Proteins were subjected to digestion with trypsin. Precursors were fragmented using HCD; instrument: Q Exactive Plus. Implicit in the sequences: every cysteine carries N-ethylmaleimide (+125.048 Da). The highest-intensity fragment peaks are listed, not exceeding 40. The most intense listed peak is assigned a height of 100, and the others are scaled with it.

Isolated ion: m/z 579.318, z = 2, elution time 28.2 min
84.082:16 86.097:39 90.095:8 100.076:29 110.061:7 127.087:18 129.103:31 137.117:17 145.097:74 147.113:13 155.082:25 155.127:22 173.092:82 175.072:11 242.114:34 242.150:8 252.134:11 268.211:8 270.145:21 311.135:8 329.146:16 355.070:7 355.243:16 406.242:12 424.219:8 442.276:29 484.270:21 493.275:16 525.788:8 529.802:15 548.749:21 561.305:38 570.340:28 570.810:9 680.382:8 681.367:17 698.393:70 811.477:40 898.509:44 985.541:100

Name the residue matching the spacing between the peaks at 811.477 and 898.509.
The gap equals 87.032 and corresponds to serine (S), which has a residue mass of 87.032.

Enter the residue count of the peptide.
11 residues in total.

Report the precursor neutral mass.
1156.621 Da; that is (m/z − 1.00728) times 2.

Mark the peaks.
155.127 -> y_1, 268.211 -> y_2, 355.243 -> y_3, 442.276 -> y_4, 570.340 -> y_5, 698.393 -> y_6, 811.477 -> y_7, 406.242 -> y_7++, 898.509 -> y_8, 985.541 -> y_9, 493.275 -> y_9++, 173.092 -> b_2, 137.117 -> y_1-H2O, 680.382 -> y_6-H2O, 681.367 -> y_6-NH3, 484.270 -> y_9-H2O++, 155.082 -> b_2-H2O, 242.114 -> b_3-H2O, 329.146 -> b_4-H2O, 145.097 -> a_2, 175.072 -> internal SS, 242.150 -> internal LQ, 86.097 -> Imm-L/I

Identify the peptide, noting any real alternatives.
{"ATSSLQQSSLK[Label:13C(6)15N(2)]": "high, 99%"}

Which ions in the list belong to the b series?
b2.

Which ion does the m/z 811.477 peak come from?
Peak m/z 811.477 -> y_7: the last 7 residues (LQQSSLK), charge 1+.

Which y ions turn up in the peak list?
y1, y2, y3, y4, y5, y6, y7, y8 and y9.